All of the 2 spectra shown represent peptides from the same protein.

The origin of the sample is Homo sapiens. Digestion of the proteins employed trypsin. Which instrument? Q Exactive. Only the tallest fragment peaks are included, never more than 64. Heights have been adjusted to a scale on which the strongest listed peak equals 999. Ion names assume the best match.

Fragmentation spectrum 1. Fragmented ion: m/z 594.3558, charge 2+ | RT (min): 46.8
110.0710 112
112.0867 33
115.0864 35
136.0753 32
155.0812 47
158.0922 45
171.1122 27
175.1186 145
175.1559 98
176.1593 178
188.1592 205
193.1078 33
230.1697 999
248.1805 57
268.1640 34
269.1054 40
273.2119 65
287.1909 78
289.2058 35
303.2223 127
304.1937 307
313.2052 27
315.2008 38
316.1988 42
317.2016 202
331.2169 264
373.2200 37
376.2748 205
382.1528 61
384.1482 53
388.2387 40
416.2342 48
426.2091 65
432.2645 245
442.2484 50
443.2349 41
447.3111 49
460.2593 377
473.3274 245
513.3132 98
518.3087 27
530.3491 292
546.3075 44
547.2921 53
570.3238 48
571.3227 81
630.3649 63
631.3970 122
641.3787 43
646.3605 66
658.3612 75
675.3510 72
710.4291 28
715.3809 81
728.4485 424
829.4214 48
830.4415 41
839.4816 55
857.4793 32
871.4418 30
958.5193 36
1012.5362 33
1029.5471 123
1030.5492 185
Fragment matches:
* 230.1697 = whole tag
* 728.4485 = y5
* 460.2593 = b2
* 530.3491 = y3
* 331.2169 = b1
* 432.2645 = a2
* 473.3274 = y2
* 376.2748 = y1
* 303.2223 = a1
* 631.3970 = y4
* 715.3809 = b5
* 658.3612 = b4
* 630.3649 = a4
* 839.4816 = y6-H2O
* 442.2484 = b2-H2O
* 316.1988 = y4 2+
Proposed sequence: [TMT6plex]-TEPTGPK[TMT6plex], probability 99%

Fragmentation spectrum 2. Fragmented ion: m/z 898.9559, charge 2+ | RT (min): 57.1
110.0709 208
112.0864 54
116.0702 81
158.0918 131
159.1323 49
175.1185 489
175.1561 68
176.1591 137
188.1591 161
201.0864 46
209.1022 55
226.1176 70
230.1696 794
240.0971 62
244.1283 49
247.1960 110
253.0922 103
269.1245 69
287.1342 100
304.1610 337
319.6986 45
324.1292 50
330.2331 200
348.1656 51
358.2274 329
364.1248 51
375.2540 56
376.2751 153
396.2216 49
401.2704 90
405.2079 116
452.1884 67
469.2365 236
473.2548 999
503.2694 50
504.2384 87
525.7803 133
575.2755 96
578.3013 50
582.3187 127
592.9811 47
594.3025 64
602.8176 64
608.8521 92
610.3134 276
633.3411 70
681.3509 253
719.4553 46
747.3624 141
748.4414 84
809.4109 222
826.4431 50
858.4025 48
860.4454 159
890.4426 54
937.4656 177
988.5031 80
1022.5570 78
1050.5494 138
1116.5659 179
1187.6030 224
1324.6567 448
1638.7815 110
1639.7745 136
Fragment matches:
* 473.2548 = b2
* 230.1696 = whole tag
* 175.1185 = y1
* 1324.6567 = y12
* 304.1610 = y2
* 358.2274 = b1
* 610.3134 = b3
* 681.3509 = b4
* 1187.6030 = y11
* 809.4109 = b5
* 110.0709 = immonium H
* 330.2331 = a1
* 1116.5659 = y10
* 937.4656 = b6
* 860.4454 = y8
* 747.3624 = y7
* 1050.5494 = b7
* 525.7803 = b7 2+
* 158.0918 = y1-NH3
* 582.3187 = a3
* 253.0922 = internal DH
* 287.1342 = y2-NH3
* 575.2755 = y5
* 504.2384 = y4
* 988.5031 = y9
* 1022.5570 = a7
* 226.1176 = internal ATA-H2O
* 452.1884 = internal DHAQ
* 602.8176 = b9-H2O 2+
* 594.3025 = y11 2+
* 209.1022 = internal HA
* 890.4426 = precursor-NH3 2+
* 112.0864 = immonium R-NH3
* 324.1292 = internal DHA
* 244.1283 = internal ATA
* 201.0864 = internal AE
Proposed sequence: [TMT6plex]-QDHAQQLATAAEER, probability 99%

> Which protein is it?
Nuclear mitotic apparatus protein 1 (NUMA1, Q14980).